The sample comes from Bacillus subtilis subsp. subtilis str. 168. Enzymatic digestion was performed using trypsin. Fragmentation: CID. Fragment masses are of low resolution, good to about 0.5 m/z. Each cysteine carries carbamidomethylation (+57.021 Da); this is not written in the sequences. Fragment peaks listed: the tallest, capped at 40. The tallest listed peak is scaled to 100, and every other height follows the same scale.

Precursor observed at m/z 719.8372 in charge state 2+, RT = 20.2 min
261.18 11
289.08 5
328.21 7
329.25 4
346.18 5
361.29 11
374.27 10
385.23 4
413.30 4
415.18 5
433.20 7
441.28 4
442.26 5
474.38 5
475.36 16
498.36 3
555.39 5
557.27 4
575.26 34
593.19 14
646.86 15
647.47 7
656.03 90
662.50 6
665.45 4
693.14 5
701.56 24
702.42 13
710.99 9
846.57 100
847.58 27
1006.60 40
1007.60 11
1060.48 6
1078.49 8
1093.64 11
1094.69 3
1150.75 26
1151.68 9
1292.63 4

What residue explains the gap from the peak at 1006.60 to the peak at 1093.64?
A gap of 87.04 fits serine (S), residue mass 87.03.

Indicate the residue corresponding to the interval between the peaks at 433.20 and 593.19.
A difference of 159.99 is observed; it matches cysteine (C) with carbamidomethylation, residue mass 160.03.

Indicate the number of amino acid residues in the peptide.
14 residues.

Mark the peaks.
361.29 y3 +TLK, 474.38 y4 +I, 662.50 y6 +ST, 846.57 y8 +PS, 1006.60 y9 +C, 1093.64 y10 +S, 1150.75 y11 +G, 656.03 y12^2+ +C, 289.08 b3 +GAC, 346.18 b4 +G, 433.20 b5 +S, 593.19 b6 +C, 1078.49 b11, 646.86 y12-H2O^2+, 328.21 b4-H2O, 415.18 b5-H2O, 575.26 b6-H2O, 1060.48 b11-H2O, 261.18 a3, 710.99 precursor-H2O^2+, 847.58 y8 13C, 1007.60 y9 13C, 1094.69 y10 13C, 1151.68 y11 13C

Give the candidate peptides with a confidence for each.
GACGSCPSSTITLK (confidence 99%)

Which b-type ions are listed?
b3, b4, b5, b6 and b11.